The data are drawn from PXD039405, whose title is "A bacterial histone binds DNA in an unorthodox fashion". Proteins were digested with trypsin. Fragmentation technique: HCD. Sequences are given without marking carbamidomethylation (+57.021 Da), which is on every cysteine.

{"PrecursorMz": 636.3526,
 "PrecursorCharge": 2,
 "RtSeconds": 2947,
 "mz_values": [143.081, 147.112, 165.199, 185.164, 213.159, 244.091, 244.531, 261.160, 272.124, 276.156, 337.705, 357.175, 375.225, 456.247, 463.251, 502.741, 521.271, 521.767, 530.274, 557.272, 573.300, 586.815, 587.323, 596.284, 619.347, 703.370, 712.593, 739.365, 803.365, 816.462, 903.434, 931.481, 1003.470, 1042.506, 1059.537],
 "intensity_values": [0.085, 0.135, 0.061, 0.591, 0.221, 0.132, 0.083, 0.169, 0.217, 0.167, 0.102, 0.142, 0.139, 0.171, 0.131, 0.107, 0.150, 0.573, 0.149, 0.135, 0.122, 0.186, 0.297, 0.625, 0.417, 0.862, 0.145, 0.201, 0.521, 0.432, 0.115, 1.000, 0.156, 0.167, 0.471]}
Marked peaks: y1 +K (147.11), y6 (703.37), y7 +I (816.46), y8 +D (931.48), y9 +Q (1059.54), y9^2 (530.27), y10^2 +L (586.82), b2 +VL (213.16), b4 +QD (456.25), y9-NH3 (1042.51), y9-H2O^2 (521.27), a2 (185.16), int QD (244.09), int LQD (357.18)
Peptide call: VLQDISTRPDK
Est. probability: 99%
PTMs: none
Elemental formula: C54H94N16O19
Calculated monoisotopic mass: 1270.6881 Da
Error: +2.0 ppm
Backbone bonds with an ion: 6 of 10
Neutral mass: 1270.691 Da